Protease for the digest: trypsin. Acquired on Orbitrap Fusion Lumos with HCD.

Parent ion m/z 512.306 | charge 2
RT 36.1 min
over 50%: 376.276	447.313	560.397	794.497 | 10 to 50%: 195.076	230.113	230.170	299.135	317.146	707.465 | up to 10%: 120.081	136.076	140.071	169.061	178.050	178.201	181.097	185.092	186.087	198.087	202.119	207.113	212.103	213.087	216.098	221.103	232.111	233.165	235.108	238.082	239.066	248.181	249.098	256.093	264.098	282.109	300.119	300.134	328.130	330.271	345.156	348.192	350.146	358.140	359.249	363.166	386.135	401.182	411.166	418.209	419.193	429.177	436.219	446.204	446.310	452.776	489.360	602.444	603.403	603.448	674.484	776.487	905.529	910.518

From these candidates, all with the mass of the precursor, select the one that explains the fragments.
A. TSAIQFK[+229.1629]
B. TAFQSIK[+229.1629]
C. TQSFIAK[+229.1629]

Best fit: C
Looking at matched b and y ions, we get 1 for A, 2 for B and 7 for C.

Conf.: 99%
Matched peaks: {"immonium F": 120.08, "internal-QS-H2O": 198.09, "a2": 202.12, "internal-SF-CO": 207.11, "b2-H2O": 212.10, "b2-NH3": 213.09, "internal-QS": 216.10, "b2": 230.11, "intact tag": 230.17, "internal-SF": 235.11, "b3-H2O": 299.14, "b3-NH3": 300.12, "b3": 317.15, "internal-QSF-H2O": 345.16, "internal-SFI": 348.19, "y1-NH3": 359.25, "internal-QSF": 363.17, "y1": 376.28, "b4-H2O": 446.20, "y2": 447.31, "y6-H2O^2": 452.78, "y3": 560.40, "y4": 707.47, "y5-H2O": 776.49, "y5": 794.50, "y6-NH3": 905.53}